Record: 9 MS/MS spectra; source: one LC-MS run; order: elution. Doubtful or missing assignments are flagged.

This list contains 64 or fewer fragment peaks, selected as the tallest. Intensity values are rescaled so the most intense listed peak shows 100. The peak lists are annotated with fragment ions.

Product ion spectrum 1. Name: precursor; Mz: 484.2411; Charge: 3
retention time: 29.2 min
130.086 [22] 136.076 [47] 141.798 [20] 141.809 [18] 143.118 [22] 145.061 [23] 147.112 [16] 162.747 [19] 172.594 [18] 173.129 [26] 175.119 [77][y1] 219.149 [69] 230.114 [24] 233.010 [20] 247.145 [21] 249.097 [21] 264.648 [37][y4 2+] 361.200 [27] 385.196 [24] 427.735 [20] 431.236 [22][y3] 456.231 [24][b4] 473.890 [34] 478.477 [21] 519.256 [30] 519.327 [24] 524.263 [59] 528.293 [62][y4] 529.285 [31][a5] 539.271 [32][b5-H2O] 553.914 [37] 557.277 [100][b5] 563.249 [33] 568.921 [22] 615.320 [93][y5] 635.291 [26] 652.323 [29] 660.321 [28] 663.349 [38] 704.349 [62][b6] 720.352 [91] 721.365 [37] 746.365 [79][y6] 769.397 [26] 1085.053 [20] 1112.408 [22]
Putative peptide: RNANTFMSPQQR selected as M+1 [near certain]
Mods: none
Bond coverage: 7 of 11
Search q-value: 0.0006
Source protein: Matrix Gla protein (Mgp, P19788)
Residues the ladder does not order: R1-N4

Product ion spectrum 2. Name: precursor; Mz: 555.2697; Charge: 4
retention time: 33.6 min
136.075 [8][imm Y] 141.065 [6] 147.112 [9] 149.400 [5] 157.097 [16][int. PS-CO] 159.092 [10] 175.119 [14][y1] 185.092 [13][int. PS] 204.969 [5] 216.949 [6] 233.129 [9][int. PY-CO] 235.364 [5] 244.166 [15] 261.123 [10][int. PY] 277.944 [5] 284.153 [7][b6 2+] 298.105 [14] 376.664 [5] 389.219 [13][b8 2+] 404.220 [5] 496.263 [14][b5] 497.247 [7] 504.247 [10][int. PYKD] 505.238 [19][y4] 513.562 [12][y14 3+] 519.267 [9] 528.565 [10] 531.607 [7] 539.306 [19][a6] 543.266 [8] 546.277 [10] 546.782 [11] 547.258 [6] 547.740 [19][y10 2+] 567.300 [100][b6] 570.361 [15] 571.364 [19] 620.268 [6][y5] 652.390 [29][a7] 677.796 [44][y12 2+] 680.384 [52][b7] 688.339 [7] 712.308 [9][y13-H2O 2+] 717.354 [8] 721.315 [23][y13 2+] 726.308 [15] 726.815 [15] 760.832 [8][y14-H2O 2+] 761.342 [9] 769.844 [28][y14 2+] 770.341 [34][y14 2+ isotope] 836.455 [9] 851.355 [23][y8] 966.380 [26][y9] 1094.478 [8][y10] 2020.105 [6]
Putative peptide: NRPAGAIPSPYKDGSSN(+0.98)NSER [very likely]
Mods: deamidation on N17
Precursor mass error: +3.9 ppm
Bond coverage: 11 of 20
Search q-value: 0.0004
Source protein: Gremlin-2 (Grem2, O88273)
Residues the ladder does not order: N1-G5, P10-Y11, G14-S16, N18-E20

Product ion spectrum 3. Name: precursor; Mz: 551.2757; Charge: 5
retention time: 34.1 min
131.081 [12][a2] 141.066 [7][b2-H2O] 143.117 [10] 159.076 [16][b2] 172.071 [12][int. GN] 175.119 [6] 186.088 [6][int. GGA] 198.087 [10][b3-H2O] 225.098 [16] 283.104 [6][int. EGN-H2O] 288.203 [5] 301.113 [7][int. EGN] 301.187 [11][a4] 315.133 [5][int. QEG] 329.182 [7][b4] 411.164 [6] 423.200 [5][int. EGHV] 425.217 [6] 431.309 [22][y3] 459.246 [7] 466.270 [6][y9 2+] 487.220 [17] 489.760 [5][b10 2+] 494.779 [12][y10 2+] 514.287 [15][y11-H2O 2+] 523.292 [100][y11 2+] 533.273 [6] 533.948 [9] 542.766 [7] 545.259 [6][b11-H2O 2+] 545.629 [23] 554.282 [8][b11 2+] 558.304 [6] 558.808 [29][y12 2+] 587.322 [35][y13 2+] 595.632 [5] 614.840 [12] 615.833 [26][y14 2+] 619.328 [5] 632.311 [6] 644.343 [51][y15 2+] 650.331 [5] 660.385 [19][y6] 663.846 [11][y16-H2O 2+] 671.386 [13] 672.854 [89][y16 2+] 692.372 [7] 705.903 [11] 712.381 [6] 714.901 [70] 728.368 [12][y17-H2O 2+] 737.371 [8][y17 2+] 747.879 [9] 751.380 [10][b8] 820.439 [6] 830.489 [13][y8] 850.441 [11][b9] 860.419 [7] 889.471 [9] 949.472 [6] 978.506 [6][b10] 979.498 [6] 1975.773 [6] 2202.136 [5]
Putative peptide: ASGIEGHVVQEGNEGGGGAGGTGLGGDKRK selected as M+1 [near certain]
Mods: none
Bond coverage: 18 of 29
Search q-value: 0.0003
Source protein: Coiled-coil domain-containing protein 80 (Ccdc80, Q8R2G6)
Residues the ladder does not order: A1-S2, G3-I4, E5-V8, G12-N13, G23-L24, G25-D27, K28-K30

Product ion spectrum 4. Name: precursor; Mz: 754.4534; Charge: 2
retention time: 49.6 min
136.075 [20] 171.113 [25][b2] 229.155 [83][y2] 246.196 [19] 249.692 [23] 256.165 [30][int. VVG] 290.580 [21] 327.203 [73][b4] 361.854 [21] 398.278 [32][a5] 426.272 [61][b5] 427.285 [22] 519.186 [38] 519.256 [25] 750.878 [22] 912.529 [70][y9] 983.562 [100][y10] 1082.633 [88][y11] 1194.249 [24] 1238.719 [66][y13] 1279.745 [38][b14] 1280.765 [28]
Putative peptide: AVVGVVAGGGRIDKPI [very likely]
Mods: none
Precursor mass error: +2.7 ppm
Bond coverage: 7 of 15
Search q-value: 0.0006
Source protein: Large ribosomal subunit protein uL2 (Rpl8, P62918)
Peptide ends: one end was not made by the enzyme
Residues the ladder does not order: A1-V2, G8-K14, P15-I16

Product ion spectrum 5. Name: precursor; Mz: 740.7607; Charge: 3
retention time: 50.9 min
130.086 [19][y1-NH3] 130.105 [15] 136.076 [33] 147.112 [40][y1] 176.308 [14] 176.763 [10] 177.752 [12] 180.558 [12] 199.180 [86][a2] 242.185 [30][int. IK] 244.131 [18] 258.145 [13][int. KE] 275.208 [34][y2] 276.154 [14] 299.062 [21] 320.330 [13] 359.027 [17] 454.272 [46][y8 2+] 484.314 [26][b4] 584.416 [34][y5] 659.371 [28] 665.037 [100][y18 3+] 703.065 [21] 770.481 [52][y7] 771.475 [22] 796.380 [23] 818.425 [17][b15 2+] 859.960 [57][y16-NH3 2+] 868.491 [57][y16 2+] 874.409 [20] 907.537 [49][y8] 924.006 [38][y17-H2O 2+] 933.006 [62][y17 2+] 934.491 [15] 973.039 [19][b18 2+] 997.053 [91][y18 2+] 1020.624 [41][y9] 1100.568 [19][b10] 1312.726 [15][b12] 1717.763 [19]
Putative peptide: LIKEGETVTEVIHGEPVIKK selected as M+1 [near certain]
Mods: none
Bond coverage: 10 of 19
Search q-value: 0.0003
Source protein: Periostin (Postn, Q62009)
Residues the ladder does not order: G5-E10, G14-E15, P16-I18

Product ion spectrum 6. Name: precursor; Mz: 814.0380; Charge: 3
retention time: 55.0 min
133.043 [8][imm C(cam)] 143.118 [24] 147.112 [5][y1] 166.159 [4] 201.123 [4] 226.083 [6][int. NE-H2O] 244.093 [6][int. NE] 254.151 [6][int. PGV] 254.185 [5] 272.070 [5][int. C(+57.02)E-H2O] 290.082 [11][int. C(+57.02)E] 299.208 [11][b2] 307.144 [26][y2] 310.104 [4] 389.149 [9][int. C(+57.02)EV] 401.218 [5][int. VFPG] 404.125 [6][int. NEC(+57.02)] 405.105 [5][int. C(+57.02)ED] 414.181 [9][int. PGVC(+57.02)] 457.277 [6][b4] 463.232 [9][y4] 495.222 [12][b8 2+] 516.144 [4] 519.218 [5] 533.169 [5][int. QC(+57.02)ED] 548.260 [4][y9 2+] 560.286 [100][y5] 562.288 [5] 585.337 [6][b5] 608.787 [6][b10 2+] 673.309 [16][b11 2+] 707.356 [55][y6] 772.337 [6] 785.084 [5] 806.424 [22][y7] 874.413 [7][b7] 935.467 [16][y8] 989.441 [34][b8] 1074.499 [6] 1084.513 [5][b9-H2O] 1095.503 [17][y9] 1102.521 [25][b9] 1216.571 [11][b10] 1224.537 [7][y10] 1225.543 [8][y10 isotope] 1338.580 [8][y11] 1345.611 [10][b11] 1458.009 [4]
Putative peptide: IK(+57.02)GTQC(+57.02)EDINEC(+57.02)EVFPGVC(+57.02)K [toss-up] / (+57.02)-IKGTQC(+57.02)EDINEC(+57.02)EVFPGVC(+57.02)K [long shot]

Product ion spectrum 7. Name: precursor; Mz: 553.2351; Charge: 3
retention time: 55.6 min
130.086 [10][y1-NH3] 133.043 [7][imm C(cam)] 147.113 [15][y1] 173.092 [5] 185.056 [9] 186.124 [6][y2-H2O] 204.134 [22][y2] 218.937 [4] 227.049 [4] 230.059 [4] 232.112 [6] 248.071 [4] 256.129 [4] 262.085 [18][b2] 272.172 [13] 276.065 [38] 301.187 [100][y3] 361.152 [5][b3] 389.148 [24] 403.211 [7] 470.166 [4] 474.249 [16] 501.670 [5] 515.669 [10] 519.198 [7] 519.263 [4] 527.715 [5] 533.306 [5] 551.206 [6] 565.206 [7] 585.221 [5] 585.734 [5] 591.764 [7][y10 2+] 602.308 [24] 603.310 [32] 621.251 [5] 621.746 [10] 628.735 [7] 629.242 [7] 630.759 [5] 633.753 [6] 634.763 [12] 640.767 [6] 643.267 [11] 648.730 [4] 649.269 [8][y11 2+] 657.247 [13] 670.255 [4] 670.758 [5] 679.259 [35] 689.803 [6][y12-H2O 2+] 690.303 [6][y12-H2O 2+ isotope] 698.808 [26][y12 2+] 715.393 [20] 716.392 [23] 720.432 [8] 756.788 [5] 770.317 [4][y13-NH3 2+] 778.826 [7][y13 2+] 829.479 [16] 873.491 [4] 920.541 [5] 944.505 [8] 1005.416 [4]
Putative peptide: TC(+57.02)VDINEC(+57.02)VLDPGK with a calcium ion in place of two protons (+37.947 Da) (unlocalised) [very likely]
Source protein: Fibrillin-1 (Fbn1, Q61554)

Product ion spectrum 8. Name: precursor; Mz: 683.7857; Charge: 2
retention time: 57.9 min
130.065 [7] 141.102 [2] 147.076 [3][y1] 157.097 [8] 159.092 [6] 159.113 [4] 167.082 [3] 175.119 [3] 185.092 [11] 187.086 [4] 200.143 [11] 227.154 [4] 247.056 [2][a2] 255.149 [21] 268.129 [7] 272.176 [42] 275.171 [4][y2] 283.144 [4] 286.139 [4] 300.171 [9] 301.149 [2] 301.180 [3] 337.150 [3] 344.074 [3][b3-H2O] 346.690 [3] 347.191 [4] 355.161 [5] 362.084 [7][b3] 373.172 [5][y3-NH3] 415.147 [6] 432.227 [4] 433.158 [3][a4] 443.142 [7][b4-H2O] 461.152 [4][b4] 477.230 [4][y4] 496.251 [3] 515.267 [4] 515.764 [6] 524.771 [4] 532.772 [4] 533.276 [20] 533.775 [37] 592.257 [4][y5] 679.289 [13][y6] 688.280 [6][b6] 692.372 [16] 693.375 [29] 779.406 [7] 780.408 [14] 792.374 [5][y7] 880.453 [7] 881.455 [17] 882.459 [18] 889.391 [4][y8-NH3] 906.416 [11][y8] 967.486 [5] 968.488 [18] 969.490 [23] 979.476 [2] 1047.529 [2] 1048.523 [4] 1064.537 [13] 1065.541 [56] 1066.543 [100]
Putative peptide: C(+39.99)MSVNLSDSDKQ [toss-up]

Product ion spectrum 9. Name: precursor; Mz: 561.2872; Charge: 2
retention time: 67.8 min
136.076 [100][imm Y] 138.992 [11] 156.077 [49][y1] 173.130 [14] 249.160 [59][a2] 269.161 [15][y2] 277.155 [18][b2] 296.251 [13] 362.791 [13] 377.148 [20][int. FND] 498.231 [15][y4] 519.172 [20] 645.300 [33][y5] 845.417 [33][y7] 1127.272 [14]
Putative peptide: LYSLFNDIH [near certain]
Mods: none
Precursor mass error: +4.0 ppm
Bond coverage: 5 of 8
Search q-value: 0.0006
Source protein: CCN family member 1 (Ccn1, P18406)
Peptide ends: one end was not made by the enzyme
Residues the ladder does not order: L1-Y2, S3-L4, N6-D7

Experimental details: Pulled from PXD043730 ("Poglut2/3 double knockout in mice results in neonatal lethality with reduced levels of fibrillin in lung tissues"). Origin (species): Mus musculus. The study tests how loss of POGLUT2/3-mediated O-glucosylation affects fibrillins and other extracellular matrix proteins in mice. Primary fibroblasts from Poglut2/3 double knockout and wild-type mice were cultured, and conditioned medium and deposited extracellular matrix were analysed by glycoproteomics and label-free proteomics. Digestion: trypsin. Spectra from Q Exactive, fragmentation method HCD.